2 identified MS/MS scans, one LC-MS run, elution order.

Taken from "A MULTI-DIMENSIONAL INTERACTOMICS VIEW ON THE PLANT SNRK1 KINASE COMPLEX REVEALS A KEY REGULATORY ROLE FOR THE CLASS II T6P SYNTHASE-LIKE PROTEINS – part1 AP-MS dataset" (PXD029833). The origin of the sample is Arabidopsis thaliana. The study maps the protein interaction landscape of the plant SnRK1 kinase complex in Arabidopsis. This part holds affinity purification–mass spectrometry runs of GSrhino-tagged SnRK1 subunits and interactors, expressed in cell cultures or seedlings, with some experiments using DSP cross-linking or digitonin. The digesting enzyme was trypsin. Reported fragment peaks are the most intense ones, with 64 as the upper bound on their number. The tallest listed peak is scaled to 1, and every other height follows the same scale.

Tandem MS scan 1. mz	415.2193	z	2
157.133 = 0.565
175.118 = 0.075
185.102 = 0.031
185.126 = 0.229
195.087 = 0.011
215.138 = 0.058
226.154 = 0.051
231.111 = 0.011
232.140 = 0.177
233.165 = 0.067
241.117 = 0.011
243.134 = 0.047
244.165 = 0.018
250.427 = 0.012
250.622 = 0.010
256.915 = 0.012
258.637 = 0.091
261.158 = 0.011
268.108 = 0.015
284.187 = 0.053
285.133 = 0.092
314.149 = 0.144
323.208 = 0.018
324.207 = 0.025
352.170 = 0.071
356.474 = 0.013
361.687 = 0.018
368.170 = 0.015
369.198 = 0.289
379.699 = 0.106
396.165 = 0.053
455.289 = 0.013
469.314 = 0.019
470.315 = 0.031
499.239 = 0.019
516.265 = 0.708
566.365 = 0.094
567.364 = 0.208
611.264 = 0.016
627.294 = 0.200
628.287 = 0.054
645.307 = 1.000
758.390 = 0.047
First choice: ALEFHGR
Est. probability: 0.99
Fragment annotation: 157.13 is a2 | 175.12 is y1 | 185.13 is b2 | 195.09 is HG internal | 215.14 is LE-CO internal | 232.14 is y2 | 243.13 is LE internal | 258.64 is y4 2+ | 285.13 is FH internal | 314.15 is y5-H2O 2+ | 352.17 is y3-NH3 | 369.20 is y3 | 379.70 is y6 2+ | 499.24 is y4-NH3 | 516.27 is y4 | 627.29 is y5-H2O | 628.29 is y5-NH3 | 645.31 is y5 | 758.39 is y6

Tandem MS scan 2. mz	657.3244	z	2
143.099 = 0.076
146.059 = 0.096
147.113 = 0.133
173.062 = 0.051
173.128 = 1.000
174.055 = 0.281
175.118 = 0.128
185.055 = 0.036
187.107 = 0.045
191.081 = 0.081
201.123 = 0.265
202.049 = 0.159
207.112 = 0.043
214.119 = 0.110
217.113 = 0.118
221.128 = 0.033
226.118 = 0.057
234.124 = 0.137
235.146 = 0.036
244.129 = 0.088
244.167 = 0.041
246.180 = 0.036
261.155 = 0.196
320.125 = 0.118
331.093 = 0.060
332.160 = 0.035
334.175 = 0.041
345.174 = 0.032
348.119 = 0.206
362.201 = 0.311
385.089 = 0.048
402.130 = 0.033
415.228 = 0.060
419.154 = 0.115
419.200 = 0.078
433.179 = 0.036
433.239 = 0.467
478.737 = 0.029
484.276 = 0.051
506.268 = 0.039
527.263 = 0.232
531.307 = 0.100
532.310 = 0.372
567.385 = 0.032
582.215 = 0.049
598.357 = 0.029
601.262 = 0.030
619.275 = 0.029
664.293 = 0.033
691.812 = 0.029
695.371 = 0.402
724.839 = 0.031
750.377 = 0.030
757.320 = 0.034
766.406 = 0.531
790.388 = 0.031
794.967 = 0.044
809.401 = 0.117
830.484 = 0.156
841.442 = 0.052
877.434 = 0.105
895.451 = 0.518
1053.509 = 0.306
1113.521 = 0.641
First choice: SLW[+31.9898]EAYVATNK
Est. probability: 0.90
Fragment annotation: 147.11 is y1 | 173.13 is a2 | 201.12 is b2 | 244.13 is y2-NH3 | 261.16 is y2 | 320.13 is W[+31.9898]E-CO internal | 332.16 is LW[+31.9898] internal | 334.18 is AYV internal | 345.17 is y3-NH3 | 348.12 is W[+31.9898]E internal | 362.20 is y3 | 415.23 is y4-H2O | 419.15 is W[+31.9898]EA internal | 433.24 is y4 | 532.31 is y5 | 582.22 is W[+31.9898]EAY internal | 601.26 is b5-H2O | 619.28 is b5 | 695.37 is y6 | 766.41 is y7 | 877.43 is y8-H2O | 895.45 is y8 | 1113.52 is y9